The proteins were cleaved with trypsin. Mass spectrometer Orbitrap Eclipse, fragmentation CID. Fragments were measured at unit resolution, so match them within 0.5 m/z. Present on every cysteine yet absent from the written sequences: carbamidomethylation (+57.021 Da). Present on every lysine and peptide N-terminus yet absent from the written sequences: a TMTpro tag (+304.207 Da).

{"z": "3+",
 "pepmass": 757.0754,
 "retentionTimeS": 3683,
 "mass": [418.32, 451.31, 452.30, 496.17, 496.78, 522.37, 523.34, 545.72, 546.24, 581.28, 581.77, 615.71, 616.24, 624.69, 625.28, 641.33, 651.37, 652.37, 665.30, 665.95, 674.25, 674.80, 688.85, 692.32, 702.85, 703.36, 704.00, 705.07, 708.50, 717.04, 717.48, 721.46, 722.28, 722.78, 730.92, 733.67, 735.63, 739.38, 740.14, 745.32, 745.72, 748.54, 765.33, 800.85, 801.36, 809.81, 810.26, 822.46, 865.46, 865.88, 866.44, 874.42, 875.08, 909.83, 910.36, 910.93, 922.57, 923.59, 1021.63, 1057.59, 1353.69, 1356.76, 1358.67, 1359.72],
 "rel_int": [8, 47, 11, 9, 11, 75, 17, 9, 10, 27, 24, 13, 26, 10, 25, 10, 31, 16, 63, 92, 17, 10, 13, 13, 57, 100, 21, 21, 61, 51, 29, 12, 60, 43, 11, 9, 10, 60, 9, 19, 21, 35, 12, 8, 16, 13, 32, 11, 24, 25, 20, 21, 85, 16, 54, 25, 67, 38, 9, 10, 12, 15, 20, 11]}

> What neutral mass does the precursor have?
2268.204 Da = 3 × (m/z − 1.00728).

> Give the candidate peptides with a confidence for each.
  YCHPEVASVGITEAK, probability 99%

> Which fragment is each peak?
y1 451.31
y1 13C 452.30
b5^2+ 496.17
y2 522.37
y2 13C 523.34
b7^2+ 581.28
b8^2+ 625.28
y3 651.37
y3 13C 652.37
b9-H2O^2+ 665.30
b9^2+ 674.25
b10^2+ 702.85
b3 765.33
b12^2+ 810.26
y5 or b13-H2O^2+ 865.46
b13^2+ 874.42
b14^2+ 910.36
y6 922.57
y6 13C 923.59
y7 1021.63

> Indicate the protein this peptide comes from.
Dihydrolipoyl dehydrogenase (KY5_2165, A0A291Q6R6), residues 346 to 360.

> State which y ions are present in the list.
y1, y2, y3, y6 and y7.

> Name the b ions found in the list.
b3, b5, b7, b8, b9, b10, b12, b13 and b14.